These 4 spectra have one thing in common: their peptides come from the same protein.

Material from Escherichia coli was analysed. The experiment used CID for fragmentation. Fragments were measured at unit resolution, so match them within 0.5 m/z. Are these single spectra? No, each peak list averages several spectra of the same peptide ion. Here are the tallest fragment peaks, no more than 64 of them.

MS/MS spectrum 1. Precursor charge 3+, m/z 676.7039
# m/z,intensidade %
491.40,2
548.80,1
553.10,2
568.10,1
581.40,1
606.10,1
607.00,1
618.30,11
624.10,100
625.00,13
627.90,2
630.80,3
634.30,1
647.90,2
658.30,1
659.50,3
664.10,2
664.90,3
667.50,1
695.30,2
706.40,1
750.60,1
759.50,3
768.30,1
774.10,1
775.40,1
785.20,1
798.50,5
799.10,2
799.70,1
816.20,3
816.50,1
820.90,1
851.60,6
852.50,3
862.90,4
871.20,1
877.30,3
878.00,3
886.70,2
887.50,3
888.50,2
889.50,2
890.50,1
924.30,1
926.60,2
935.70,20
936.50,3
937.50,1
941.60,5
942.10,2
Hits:
1. SAPAALKEGVSKDDAEALKK | firm
Annotated peaks: 624.10 y18 3+, 627.90 b13 2+, 630.80 y12 2+, 659.50 y6, 759.50 y14 2+, 816.20 y15 2+, 851.60 y16 2+, 889.50 y8, 890.50 y8 iso1, 935.70 y18 2+, 941.60 b19 2+

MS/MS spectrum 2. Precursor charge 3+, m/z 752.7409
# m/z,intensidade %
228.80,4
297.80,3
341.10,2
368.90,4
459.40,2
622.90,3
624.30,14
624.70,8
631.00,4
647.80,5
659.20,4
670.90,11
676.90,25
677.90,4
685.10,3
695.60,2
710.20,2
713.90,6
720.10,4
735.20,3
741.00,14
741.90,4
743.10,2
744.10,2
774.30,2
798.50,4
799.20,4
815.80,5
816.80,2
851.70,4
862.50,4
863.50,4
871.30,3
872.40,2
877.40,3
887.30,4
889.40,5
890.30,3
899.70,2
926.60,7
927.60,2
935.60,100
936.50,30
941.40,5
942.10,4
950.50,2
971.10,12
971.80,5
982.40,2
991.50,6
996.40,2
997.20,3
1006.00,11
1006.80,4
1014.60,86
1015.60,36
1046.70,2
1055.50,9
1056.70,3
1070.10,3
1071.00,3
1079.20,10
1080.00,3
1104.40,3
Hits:
1. VESAPAALKEGVSKDDAEALKK | firm
Annotated peaks: 459.40 y4, 624.30 y18 3+, 631.00 y12 2+, 670.90 y20-H2O 3+, 676.90 y20 3+, 774.30 y7, 851.70 y16 2+, 889.40 y8, 890.30 y8 iso1, 935.60 y18 2+, 971.10 y19 2+, 991.50 b20 2+, 996.40 b10, 1006.00 y20-NH3 2+ or y20-H2O 2+, 1014.60 y20 2+, 1055.50 b21 2+, 1079.20 y21 2+

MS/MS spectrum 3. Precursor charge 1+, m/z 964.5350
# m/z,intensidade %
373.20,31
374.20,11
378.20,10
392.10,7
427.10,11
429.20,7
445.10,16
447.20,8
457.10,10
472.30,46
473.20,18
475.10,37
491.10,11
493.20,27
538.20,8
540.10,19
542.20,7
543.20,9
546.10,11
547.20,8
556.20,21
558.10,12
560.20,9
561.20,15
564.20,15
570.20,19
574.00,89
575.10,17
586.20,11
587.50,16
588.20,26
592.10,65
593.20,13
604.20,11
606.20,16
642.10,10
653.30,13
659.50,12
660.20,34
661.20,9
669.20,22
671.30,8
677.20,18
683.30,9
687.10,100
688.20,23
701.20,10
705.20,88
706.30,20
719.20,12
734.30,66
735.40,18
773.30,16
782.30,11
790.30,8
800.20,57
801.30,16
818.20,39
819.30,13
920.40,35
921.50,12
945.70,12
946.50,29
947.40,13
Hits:
1. TEFDVILK | firm
Annotated peaks: 373.20 y3, 374.20 y3 iso1, 472.30 y4, 473.20 y4 iso1, 475.10 b4-H2O, 574.00 b5-H2O, 575.10 b5-H2O iso1, 592.10 b5, 593.20 b5 iso1, 677.20 a6, 687.10 b6-H2O, 688.20 b6-H2O iso1, 705.20 b6, 706.30 b6 iso1, 734.30 y6, 735.40 y6 iso1, 790.30 a7, 800.20 b7-H2O, 801.30 b7-H2O iso1, 818.20 b7, 819.30 b7 iso1

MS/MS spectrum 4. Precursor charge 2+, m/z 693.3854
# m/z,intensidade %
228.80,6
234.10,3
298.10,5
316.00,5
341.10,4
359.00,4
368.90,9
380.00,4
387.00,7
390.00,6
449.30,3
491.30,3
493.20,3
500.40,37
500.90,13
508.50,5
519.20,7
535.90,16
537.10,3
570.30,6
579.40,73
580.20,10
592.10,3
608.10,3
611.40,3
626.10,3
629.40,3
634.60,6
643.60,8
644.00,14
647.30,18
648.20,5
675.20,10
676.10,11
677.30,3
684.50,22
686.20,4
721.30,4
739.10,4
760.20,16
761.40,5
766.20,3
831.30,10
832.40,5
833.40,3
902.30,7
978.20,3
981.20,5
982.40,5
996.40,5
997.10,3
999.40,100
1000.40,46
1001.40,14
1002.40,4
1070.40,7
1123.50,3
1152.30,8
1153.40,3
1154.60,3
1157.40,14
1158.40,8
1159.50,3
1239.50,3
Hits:
1. VESAPAALKEGVSK | firm
Annotated peaks: 228.80 b2, 234.10 y2, 298.10 b3-H2O, 359.00 a4, 368.90 b4-H2O, 387.00 b4, 390.00 y4, 500.40 y10 2+, 519.20 y5, 535.90 y11 2+, 579.40 y12 2+, 608.10 b7-H2O, 626.10 b7, 644.00 y13 2+, 647.30 y6, 648.20 y6 iso1, 684.50 parent-H2O 2+, 721.30 b8-H2O, 739.10 b8, 760.20 y7, 831.30 y8, 832.40 y8 iso1, 902.30 y9, 978.20 b10-H2O, 996.40 b10, 999.40 y10, 1000.40 y10 iso1, 1070.40 y11, 1152.30 b12, 1153.40 b12 iso1, 1157.40 y12, 1158.40 y12 iso1, 1239.50 b13

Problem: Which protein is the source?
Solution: Large ribosomal subunit protein bL12 (rplL, P0A7K2).

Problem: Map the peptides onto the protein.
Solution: TEFDVILK (53-60), VESAPAALKEGVSK (88-101), VESAPAALKEGVSKDDAEALKK (88-109), SAPAALKEGVSKDDAEALKK (90-109).

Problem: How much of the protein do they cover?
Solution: The covered part amounts to 30 of 121 residues (25%).